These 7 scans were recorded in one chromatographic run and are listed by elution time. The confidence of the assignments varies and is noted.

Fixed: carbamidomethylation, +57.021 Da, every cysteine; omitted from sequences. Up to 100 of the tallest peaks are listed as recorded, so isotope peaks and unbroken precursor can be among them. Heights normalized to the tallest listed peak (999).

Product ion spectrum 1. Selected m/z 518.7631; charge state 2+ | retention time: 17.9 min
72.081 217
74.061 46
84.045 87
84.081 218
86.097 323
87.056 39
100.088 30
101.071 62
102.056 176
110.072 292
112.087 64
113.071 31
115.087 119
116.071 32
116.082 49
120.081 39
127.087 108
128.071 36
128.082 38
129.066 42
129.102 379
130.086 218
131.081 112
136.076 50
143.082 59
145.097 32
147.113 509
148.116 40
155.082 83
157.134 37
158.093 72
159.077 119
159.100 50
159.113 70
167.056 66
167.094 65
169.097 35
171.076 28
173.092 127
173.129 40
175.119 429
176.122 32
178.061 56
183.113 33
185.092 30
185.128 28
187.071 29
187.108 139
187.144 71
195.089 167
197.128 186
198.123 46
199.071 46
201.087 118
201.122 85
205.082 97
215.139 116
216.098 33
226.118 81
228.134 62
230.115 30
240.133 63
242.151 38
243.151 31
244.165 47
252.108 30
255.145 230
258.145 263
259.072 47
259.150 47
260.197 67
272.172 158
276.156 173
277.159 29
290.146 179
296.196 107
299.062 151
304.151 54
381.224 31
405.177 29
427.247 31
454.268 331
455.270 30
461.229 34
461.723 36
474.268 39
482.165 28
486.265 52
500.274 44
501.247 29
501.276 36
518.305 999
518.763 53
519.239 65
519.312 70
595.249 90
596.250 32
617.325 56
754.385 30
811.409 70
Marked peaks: [(175.119, "y(1) +R"), (290.146, "y(2) +D"), (405.177, "y(3) +D"), (617.325, "y(5) +VL"), (754.385, "y(6) +H"), (811.409, "y(7) +G"), (226.118, "b(2) +PQ"), (158.093, "y(1)-NH3"), (461.229, "y(8)-H2O^2"), (461.723, "y(8)-NH3^2"), (198.123, "a(2)"), (255.145, "a(3)"), (518.763, "parent^2"), (72.081, "Imm-V"), (84.045, "Imm-Q-NH3"), (86.097, "Imm-L/I"), (101.071, "Imm-Q"), (110.072, "Imm-H"), (112.087, "Imm-R-NH3"), (176.122, "y(1)+i")]
Top candidate: PQGHVLDDR [0.65]

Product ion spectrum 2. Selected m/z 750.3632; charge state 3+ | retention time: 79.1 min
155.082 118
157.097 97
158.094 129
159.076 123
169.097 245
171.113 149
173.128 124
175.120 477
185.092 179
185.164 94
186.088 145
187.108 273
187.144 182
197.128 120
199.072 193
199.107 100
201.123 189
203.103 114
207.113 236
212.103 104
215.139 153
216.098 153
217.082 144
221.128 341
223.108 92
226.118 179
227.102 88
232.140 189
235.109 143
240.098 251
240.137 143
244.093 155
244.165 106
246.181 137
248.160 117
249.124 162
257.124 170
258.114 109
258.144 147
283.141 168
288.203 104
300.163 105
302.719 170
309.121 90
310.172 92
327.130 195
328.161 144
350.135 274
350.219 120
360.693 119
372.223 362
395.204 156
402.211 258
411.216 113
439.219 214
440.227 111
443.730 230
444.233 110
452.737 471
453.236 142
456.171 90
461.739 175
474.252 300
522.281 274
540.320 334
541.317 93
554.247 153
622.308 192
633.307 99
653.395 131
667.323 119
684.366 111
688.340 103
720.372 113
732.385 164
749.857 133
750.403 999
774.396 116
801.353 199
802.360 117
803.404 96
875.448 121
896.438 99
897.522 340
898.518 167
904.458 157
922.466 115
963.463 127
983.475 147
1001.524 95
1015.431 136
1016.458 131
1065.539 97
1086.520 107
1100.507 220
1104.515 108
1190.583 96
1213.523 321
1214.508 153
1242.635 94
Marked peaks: [(439.219, "y(3) +YEK"), (554.247, "y(4) +D"), (667.323, "y(5) +L"), (896.438, "y(7) +TQ"), (983.475, "y(8) +S"), (1213.523, "y(10) +DD"), (522.281, "b(4)"), (310.172, "b(5)^2 +P"), (720.372, "b(6) +T"), (360.693, "b(6)^2"), (411.216, "b(7)^2 +T"), (922.466, "b(8) +T"), (461.739, "b(8)^2"), (633.307, "b(11)^2 +IDD"), (258.144, "y(2)-H2O"), (803.404, "b(7)-H2O"), (402.211, "b(7)-H2O^2"), (904.458, "b(8)-H2O"), (452.737, "b(8)-H2O^2"), (453.236, "b(8)-H2O^2+i")]
Top candidate: HRDLPTTTIDDSTQLDYEK picked at isotope +1 [0.99]

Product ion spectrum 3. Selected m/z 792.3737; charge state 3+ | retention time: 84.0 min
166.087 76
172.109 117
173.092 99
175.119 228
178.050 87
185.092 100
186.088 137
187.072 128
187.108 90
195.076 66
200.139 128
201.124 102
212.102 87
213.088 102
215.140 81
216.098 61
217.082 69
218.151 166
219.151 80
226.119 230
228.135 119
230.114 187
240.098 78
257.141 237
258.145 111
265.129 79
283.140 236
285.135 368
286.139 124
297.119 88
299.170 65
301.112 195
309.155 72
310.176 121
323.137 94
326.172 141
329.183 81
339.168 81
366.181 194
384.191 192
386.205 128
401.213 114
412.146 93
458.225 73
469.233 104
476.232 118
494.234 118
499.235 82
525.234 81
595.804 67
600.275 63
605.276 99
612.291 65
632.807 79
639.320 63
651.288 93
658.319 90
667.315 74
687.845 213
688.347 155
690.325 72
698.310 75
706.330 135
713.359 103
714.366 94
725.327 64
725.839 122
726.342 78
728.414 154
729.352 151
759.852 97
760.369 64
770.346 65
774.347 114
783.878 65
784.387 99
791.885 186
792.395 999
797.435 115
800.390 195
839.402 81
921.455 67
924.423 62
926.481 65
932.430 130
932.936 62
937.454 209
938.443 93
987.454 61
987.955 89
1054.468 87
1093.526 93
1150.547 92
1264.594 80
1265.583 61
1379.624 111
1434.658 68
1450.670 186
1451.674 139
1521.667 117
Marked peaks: -
Top candidate: unknown

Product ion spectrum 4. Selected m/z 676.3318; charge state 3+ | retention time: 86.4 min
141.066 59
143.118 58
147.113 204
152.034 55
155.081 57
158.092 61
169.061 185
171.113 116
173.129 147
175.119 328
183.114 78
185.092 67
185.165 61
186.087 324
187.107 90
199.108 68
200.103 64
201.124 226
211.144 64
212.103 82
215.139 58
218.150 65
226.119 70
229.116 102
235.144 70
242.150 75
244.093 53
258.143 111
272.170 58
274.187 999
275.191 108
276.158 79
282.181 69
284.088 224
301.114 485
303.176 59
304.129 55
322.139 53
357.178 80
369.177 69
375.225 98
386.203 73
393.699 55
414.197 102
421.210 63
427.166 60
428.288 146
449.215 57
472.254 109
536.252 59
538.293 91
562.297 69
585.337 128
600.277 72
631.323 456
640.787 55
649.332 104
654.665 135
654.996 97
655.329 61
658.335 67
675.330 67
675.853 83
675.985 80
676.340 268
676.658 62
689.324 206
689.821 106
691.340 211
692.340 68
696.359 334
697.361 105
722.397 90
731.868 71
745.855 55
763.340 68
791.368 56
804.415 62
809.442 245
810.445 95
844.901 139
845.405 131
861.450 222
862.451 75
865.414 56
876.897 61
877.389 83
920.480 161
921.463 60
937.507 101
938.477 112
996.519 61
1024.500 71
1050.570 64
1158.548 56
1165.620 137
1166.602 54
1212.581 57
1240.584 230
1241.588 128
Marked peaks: [(175.119, "y(1) +R"), (274.187, "y(2) +V"), (536.252, "y(4) +M[+15.9949]D"), (649.332, "y(5) +I"), (393.699, "y(6)^2 +H"), (562.297, "b(4)"), (691.340, "b(5) +E"), (804.415, "b(6) +I"), (861.450, "b(7) +G"), (1024.500, "b(8) +Y"), (1240.584, "b(10) +SE"), (689.324, "b(11)^2 +H"), (745.855, "b(12)^2 +I"), (876.897, "b(14)^2 +M[+15.9949]D"), (158.092, "y(1)-NH3"), (472.254, "y(4)-CH4SO"), (585.337, "y(5)-CH4SO"), (631.323, "y(5)-H2O"), (722.397, "y(6)-CH4SO"), (449.215, "y(7)-H2O^2"), (1158.548, "y(10)-CH4SO"), (844.901, "y(14)-H2O^2"), (996.519, "a(8)"), (1212.581, "a(10)"), (654.665, "parent-CH4SO^3"), (421.210, "IGYS internal"), (275.191, "y(2)+i"), (654.996, "parent-CH4SO^3+i"), (655.329, "parent-CH4SO^3+2i"), (689.821, "b(11)^2+i"), (692.340, "b(5)+i"), (845.405, "y(14)-H2O^2+i"), (862.451, "b(7)+i"), (1241.588, "b(10)+i")]
Top candidate: RYLEEIGYSEHIM[+15.9949]DVR picked at isotope +1 [0.99]

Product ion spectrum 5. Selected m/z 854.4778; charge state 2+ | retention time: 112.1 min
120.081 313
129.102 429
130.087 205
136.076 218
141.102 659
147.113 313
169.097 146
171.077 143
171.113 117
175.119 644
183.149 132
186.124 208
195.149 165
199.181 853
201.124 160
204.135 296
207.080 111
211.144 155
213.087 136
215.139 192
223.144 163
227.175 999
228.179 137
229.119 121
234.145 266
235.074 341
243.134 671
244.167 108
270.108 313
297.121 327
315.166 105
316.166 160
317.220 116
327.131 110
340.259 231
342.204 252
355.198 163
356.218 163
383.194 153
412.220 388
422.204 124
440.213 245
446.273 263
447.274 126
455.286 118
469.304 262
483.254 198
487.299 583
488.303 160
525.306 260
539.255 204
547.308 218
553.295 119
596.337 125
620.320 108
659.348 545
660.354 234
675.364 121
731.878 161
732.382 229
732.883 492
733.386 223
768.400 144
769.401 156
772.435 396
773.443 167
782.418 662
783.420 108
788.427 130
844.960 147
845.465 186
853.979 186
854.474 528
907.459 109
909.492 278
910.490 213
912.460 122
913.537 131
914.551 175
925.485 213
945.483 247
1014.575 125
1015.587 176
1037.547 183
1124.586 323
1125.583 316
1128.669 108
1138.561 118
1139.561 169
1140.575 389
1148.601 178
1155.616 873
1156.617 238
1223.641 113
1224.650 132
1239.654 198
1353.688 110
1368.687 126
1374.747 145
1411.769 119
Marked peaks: [(175.119, "y(1) +R"), (487.299, "y(4) +NVV"), (659.348, "y(6) +GD"), (772.435, "y(7) +L"), (925.485, "y(8) +H[+15.9949]"), (1140.575, "y(10) +SQ"), (1239.654, "y(11) +V"), (620.320, "y(11)^2"), (1368.687, "y(12) +E"), (227.175, "b(2) +LI"), (340.259, "b(3) +L"), (469.304, "b(4) +E"), (525.306, "b(9)^2"), (732.382, "y(13)-H2O^2"), (732.883, "y(13)-NH3^2"), (199.181, "a(2)"), (845.465, "parent-H2O^2"), (854.474, "parent^2"), (315.166, "VSQ internal"), (342.204, "LEV internal"), (356.218, "ILE internal"), (455.286, "ILEV internal"), (228.179, "b(2)+i"), (488.303, "y(4)+i"), (660.354, "y(6)+i"), (733.386, "y(13)-NH3^2+i"), (773.443, "y(7)+i")]
Top candidate: LILEVSQH[+15.9949]LGDNVVR [0.45]

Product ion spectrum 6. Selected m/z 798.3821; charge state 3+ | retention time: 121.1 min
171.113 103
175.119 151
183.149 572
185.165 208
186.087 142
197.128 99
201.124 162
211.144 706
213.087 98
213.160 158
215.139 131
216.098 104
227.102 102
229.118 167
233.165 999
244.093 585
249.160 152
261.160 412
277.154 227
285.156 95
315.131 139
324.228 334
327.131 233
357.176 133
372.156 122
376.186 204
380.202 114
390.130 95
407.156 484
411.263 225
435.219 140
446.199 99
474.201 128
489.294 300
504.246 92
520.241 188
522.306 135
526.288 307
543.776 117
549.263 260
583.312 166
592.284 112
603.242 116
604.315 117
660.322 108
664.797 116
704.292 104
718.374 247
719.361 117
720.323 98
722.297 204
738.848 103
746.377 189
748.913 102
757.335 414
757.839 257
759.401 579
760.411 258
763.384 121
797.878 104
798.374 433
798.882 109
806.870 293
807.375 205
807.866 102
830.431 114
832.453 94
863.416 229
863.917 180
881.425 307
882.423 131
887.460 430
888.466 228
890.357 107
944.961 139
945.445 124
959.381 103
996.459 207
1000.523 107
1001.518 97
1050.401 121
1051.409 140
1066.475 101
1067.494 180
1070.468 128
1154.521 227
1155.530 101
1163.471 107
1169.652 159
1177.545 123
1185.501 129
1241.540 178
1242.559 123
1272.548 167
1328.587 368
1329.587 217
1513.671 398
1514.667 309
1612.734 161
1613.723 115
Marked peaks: [(435.219, "y(4)"), (549.263, "y(5) +N"), (759.401, "y(7) +PI"), (380.202, "y(7)^2"), (830.431, "y(8) +A"), (887.460, "y(9) +G"), (704.292, "b(6)"), (890.357, "b(8) +GE"), (1163.471, "b(10) +CL"), (1066.475, "y(20)-H2O^2"), (372.156, "b(3)-NH3"), (760.411, "y(7)+i"), (888.466, "y(9)+i")]
Top candidate: QLM[+15.9949]EGEGECLVELGAPINSNSK picked at isotope +2 [0.90]

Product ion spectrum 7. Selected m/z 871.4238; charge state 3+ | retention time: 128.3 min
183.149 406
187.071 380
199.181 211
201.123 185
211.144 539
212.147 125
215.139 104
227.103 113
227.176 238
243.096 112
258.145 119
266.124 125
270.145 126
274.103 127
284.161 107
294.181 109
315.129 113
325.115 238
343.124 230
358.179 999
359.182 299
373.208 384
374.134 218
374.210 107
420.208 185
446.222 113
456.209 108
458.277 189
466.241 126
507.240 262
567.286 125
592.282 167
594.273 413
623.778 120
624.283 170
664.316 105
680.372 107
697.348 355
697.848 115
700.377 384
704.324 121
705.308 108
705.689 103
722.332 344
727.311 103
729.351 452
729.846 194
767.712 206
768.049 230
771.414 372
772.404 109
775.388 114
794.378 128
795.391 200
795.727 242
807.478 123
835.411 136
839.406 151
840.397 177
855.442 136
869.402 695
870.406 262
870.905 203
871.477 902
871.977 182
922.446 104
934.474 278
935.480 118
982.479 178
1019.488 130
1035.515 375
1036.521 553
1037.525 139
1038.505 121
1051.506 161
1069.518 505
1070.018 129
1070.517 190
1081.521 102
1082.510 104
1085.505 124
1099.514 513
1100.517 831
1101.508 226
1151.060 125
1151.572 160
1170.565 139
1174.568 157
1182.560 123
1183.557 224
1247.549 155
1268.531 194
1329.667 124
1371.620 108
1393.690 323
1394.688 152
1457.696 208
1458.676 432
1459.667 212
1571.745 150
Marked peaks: [(420.208, "y(4)"), (507.240, "y(5) +S"), (594.273, "y(6) +S"), (722.332, "y(7) +Q"), (869.402, "y(8) +F"), (982.479, "y(9) +I"), (1069.518, "y(10) +S"), (1170.565, "y(11) +T"), (1371.620, "y(13) +SN"), (1458.676, "y(14) +S"), (1571.745, "y(15) +I"), (187.071, "b(2) +AD"), (274.103, "b(3) +S"), (775.388, "b(8)"), (664.316, "b(14)^2"), (258.145, "y(2)-H2O"), (704.324, "y(7)-H2O"), (705.308, "y(7)-NH3"), (1051.506, "y(10)-H2O"), (343.124, "b(4)-H2O"), (456.209, "b(5)-H2O"), (266.124, "AGH internal"), (373.208, "TSLA internal"), (374.210, "TSLA internal+i"), (870.406, "y(8)+i"), (1070.517, "y(10)+i")]
Top candidate: ADSSLTSLAGHISSNTSIFQSSGSEK picked at isotope +1 [0.99]

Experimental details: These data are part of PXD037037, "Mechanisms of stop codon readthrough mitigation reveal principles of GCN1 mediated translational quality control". Species in the dataset: Caenorhabditis elegans and Homo sapiens. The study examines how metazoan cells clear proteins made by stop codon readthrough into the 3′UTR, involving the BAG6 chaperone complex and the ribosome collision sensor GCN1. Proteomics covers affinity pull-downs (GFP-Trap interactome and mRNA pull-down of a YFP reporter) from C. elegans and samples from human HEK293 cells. The peptides result from digestion with trypsin. MS/MS on Q Exactive HF, fragmentation by HCD.